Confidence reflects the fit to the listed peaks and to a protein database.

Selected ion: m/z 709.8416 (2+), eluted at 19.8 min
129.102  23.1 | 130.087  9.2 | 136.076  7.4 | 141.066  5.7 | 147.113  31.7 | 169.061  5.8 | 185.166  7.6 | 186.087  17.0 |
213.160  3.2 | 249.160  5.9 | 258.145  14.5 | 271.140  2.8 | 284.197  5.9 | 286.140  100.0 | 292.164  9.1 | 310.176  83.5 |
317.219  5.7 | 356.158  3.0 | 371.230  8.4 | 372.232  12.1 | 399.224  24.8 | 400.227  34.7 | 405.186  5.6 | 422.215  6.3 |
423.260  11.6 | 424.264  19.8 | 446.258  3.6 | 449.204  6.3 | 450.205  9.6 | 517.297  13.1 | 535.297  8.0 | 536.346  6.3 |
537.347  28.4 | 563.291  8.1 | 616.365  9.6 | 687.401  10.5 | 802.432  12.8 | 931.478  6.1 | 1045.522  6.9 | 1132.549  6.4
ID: ANTSNEN(deam)AVAEAVK
Certainty: very high, 99%
Calculated monoisotopic mass: 1417.6685 Da; Matched intensity: 44%; Bonds covered: 11 of 13; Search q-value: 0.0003; Protein: Knr4/Smi1-like domain-containing protein (MXAN_1627, Q1DBU4); Protein positions: 2-15; Measured neutral mass: 1417.669 Da
Fragment matches:
- 147.113: y(1)
- 317.219: y(3)
- 446.258: y(4)
- 517.297: y(5)
- 616.365: y(6)
- 687.401: y(7)
- 802.432: y(8)
- 931.478: y(9)
- 1045.522: y(10)
- 1132.549: y(11)
- 186.087: b(2)
- 129.102: y(1)-H2O
- 130.087: y(1)-NH3
- 169.061: b(2)-NH3
- 356.158: b(4)-H2O
- 286.140: internal N(deam)AV

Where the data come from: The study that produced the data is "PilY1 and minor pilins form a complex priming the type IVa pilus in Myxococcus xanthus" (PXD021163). This sample is of Myxococcus xanthus DK 1622 origin. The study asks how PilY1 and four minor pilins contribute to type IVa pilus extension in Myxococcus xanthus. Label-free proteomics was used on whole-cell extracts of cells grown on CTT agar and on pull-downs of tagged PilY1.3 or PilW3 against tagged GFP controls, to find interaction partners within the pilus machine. Conditions of this sample: strain: DK1622 derivative. The sample was digested using trypsin. Run on Q Exactive.